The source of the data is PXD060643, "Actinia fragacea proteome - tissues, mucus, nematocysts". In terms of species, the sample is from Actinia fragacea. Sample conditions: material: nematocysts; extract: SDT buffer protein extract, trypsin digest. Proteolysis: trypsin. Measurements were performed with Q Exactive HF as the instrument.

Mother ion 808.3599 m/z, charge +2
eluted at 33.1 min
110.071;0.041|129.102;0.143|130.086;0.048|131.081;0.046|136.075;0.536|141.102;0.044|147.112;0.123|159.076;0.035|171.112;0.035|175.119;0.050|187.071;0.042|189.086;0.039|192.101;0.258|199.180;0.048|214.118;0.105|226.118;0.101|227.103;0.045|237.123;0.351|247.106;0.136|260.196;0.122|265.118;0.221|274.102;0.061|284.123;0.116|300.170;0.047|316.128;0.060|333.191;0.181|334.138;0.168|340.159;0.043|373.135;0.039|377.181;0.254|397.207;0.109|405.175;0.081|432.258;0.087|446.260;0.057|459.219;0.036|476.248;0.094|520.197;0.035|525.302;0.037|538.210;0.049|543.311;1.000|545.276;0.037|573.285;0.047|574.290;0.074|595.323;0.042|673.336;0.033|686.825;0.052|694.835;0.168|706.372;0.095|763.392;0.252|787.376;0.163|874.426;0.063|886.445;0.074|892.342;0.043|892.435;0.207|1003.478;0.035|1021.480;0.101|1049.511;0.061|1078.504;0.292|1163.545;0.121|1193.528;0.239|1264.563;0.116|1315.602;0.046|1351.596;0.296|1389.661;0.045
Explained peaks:
  147.11 y1
  260.20 y2
  446.26 y4
  543.31 y5
  706.37 y6
  763.39 y7
  892.44 y8
  1021.48 y9
  1078.50 y10
  1193.53 y11
  1264.56 y12
  1351.60 y13
  265.12 b2
  538.21 b5
  129.10 y1-H2O
  130.09 y1-NH3
  525.30 y5-H2O
  874.43 y8-H2O
  1003.48 y9-H2O
  247.11 b2-H2O
  334.14 b3-H2O
  405.18 b4-H2O
  520.20 b5-H2O
  237.12 a2
  131.08 internal SA-CO
  159.08 internal SA
  187.07 internal AD
  189.09 internal TS
  274.10 internal SAD
  284.12 internal PGE
  373.14 internal ADGE
  397.21 internal PGEL
  136.08 imm(Y)
Top candidate: YTSADGEEGYPGELK
Match confidence: 99%
Modified residues: none
Calculated monoisotopic mass: 1614.7049 Da
Mass error: +0.2 ppm
Share of listed intensity explained: 68%
Bonds covered: 12 of 14
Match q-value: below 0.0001
Protein match: Aldose 1-epimerase (LOC116296960, A0A6P8I8F7)
Protein positions: 131-145
Measured neutral mass: 1614.705 Da
Stretches of unproven order: Y1-T2, G12-E13